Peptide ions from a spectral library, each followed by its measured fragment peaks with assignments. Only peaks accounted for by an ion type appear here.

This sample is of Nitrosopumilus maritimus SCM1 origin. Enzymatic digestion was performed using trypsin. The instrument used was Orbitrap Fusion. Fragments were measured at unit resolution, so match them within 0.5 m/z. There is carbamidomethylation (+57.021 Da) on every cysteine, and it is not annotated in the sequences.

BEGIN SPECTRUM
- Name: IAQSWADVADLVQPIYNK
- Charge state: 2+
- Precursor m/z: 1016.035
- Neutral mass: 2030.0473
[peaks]
185.2 [29] <b(2)>,
261.2 [21] <y(2)>,
313.2 [19] <b(3)>,
383.3 [21] <b(4)-NH3>,
424.3 [32] <y(3)>,
545.4 [24] <y(9)^2>,
634.5 [100] <y(5)>,
635.4 [48] <y(5) iso1>,
744.4 [18] <a(7) or y(6)-H2O>,
745.5 [28] <y(6)-NH3>,
762.5 [16] <y(6)>,
861.6 [20] <y(7)>,
1089.7 [27] <y(9)>,
1090.7 [20] <y(9) iso1>,
1160.7 [49] <y(10)>,
1161.7 [31] <y(10) iso1>,
1259.7 [16] <y(11)>,
1374.8 [32] <y(12)>,
1375.8 [23] <y(12) iso1>,
1445.9 [43] <y(13)>,
1446.8 [33] <y(13) iso1>
END SPECTRUM
Est. probability: 0.99

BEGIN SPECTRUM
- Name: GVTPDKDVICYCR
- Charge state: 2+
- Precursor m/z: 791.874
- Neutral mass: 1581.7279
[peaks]
129.2 [20] <a(2)>,
157.2 [18] <b(2)>,
175.1 [4] <y(1)>,
240.2 [3] <b(3)-H2O>,
258.2 [15] <b(3)>,
335.2 [4] <y(2)>,
442.2 [4] <a(5)>,
498.3 [7] <y(3)>,
557.3 [17] <y(8)^2>,
614.8 [8] <y(9)^2>,
658.3 [24] <y(4)>,
659.3 [5] <y(4) iso1>,
663.4 [100] <y(10)^2>,
713.4 [6] <b(7)>,
713.9 [50] <y(11)^2>,
771.4 [32] <y(5)>,
772.3 [7] <y(5) iso1>,
782.9 [15] <precursor-H2O^2>,
812.5 [4] <b(8)>,
870.5 [23] <y(6)>,
871.4 [8] <y(6) iso1>,
925.6 [3] <b(9)>,
985.5 [45] <y(7)>,
986.5 [12] <y(7) iso1>,
1113.6 [21] <y(8)>,
1114.6 [7] <y(8) iso1>,
1228.6 [11] <y(9)>,
1229.6 [5] <y(9) iso1>,
1325.7 [62] <y(10)>,
1326.7 [30] <y(10) iso1>,
1426.7 [4] <y(11)>,
1427.7 [3] <y(11) iso1>
END SPECTRUM
Est. probability: 0.99

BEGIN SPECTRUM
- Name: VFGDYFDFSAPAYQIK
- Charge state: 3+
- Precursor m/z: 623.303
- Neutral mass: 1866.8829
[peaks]
147.1 [7] <y(1)>,
219.2 [21] <a(2)>,
229.1 [8] <b(2)-H2O>,
247.1 [10] <b(2)>,
260.2 [10] <y(2)>,
360.2 [51] <y(6)^2>,
370.3 [7] <y(3)-H2O>,
371.3 [9] <y(3)-NH3>,
388.3 [7] <y(3)>,
419.3 [9] <b(4)>,
551.4 [21] <y(4)>,
554.3 [7] <a(5)>,
582.3 [10] <b(5)>,
702.4 [23] <y(6)-NH3>,
719.5 [100] <y(6)>,
720.5 [45] <y(6) iso1>,
790.5 [20] <y(7)>,
791.4 [9] <y(7) iso1>,
844.4 [22] <b(7)>,
845.4 [13] <b(7) iso1>,
877.5 [22] <y(8)>,
878.5 [8] <y(8) iso1>
END SPECTRUM
Est. probability: 0.99

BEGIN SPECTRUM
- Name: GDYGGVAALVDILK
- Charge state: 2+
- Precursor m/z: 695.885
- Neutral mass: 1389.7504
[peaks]
129.1 [13] <y(1)-H2O>,
136.1 [61] <Imm-Y>,
147.1 [12] <y(1)>,
173.1 [16] <b(2)>,
260.2 [15] <y(2)>,
432.2 [10] <b(5)-H2O>,
488.4 [18] <y(4)>,
528.3 [11] <y(11)^2>,
531.4 [26] <b(6)-H2O>,
532.3 [11] <b(6)-H2O iso1>,
587.4 [16] <y(5)>,
700.5 [20] <y(6)>,
771.6 [35] <y(7)>,
772.5 [18] <y(7) iso1>,
842.6 [100] <y(8)>,
843.5 [37] <y(8) iso1>,
941.6 [24] <y(9)>,
998.7 [21] <y(10)>,
1055.7 [39] <y(11)>,
1056.7 [28] <y(11) iso1>
END SPECTRUM
Est. probability: 0.99

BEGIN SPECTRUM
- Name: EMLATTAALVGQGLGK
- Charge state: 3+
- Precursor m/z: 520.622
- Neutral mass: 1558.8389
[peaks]
129.1 [7] <y(1)-H2O>,
159.1 [8] <y(3)^2>,
204.2 [16] <y(2)>,
233.2 [7] <a(2)>,
243.1 [10] <b(2)-H2O>,
261.2 [5] <b(2)>,
317.3 [7] <y(3)>,
329.8 [6] <y(7)^2>,
356.2 [14] <b(3)-H2O or y(4)-H2O>,
374.3 [22] <y(4)>,
427.3 [7] <b(4)-H2O>,
484.3 [5] <y(5)-H2O>,
485.3 [8] <y(5)-NH3>,
502.3 [9] <y(5)>,
528.3 [10] <b(5)-H2O>,
542.4 [5] <y(6)-NH3>,
559.4 [100] <y(6)>,
560.4 [27] <y(6) iso1>,
629.3 [5] <b(6)-H2O>,
640.4 [6] <y(7)-H2O>,
658.5 [72] <y(7)>,
659.4 [24] <y(7) iso1>,
700.4 [11] <b(7)-H2O>,
701.4 [5] <b(7)-H2O iso1>,
718.4 [7] <b(7)>,
771.5 [38] <y(8)>,
772.5 [13] <y(8) iso1>,
789.4 [10] <b(8)>,
842.6 [10] <y(9)>,
843.5 [5] <y(9) iso1>,
913.6 [5] <y(10)>
END SPECTRUM
Est. probability: 0.99